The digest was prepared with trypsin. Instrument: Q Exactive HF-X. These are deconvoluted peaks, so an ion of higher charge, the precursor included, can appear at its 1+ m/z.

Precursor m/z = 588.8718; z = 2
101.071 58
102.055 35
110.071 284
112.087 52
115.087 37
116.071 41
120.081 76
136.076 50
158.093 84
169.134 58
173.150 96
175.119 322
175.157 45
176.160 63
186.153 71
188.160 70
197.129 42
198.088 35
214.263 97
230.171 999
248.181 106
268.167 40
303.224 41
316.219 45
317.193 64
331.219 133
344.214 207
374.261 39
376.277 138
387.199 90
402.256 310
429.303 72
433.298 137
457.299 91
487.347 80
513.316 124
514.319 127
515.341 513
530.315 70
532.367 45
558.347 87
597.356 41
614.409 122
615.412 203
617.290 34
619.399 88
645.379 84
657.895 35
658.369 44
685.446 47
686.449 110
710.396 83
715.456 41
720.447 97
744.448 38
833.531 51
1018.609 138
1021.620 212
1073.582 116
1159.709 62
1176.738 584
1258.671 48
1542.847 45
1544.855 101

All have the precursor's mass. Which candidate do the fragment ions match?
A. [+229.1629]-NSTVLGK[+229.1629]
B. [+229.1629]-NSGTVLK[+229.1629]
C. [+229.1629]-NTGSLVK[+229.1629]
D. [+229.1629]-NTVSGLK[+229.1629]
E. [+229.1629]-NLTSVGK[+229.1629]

Candidate E. The b and y ions that match come to 5 for A, 3 for B, 3 for C, 3 for D and 11 for E.

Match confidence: high, 99%
Marked peaks: 376.277 y1+ | 433.298 y2+ | 532.367 y3+ | 619.399 y4+ | 720.447 y5+ | 833.531 y6+ | 344.214 b1+ | 457.299 b2+ | 558.347 b3+ | 645.379 b4+ | 744.448 b5+ | 515.341 y3-NH3+ | 316.219 a1+ | 429.303 a2+ | 1176.738 p+ | 230.171 tag ion